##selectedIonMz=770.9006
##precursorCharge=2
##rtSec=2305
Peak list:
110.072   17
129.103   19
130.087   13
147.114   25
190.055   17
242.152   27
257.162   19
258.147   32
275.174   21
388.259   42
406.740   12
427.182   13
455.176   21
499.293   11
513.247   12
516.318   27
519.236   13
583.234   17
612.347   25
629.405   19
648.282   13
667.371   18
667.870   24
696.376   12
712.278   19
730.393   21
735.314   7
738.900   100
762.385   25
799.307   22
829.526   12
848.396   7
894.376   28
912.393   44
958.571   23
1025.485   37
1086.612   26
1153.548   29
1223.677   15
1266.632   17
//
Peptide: [+42.0106]-M[+15.9949]QHQESIIQLQK (prob. 99%)
Precursor error: +9.8 ppm; From protein: Protein phosphatase Slingshot homolog 1 (SSH1, Q8WYL5)
Peak assignments: 110.07 [Imm-H] | 129.10 [y1-H2O] | 130.09 [y1-NH3] | 147.11 [y1] | 190.06 [b1] | 242.15 [internal IQ] | 257.16 [y2-H2O] | 258.15 [y2-NH3] | 275.17 [y2] | 388.26 [y3] | 427.18 [a3] | 455.18 [b3] | 499.29 [y4-NH3] | 513.25 [b8^2+] | 516.32 [y4] | 519.24 [b4-CH4SO] | 583.23 [b4] | 612.35 [y10^2+] | 629.41 [y5] | 648.28 [b5-CH4SO] | 667.37 [y11-H2O^2+] | 667.87 [y11-NH3^2+] | 712.28 [b5] | 735.31 [b6-CH4SO] | 738.90 [precursor-CH4SO^2+] | 762.39 [precursor-NH3^2+] | 799.31 [b6] | 829.53 [y7] | 848.40 [b7-CH4SO] | 894.38 [b7-H2O] | 912.39 [b7] | 958.57 [y8] | 1025.49 [b8] | 1086.61 [y9] | 1153.55 [b9] | 1223.68 [y10] | 1266.63 [b10]

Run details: The biological source of the sample is Homo sapiens. Fragmentation: HCD.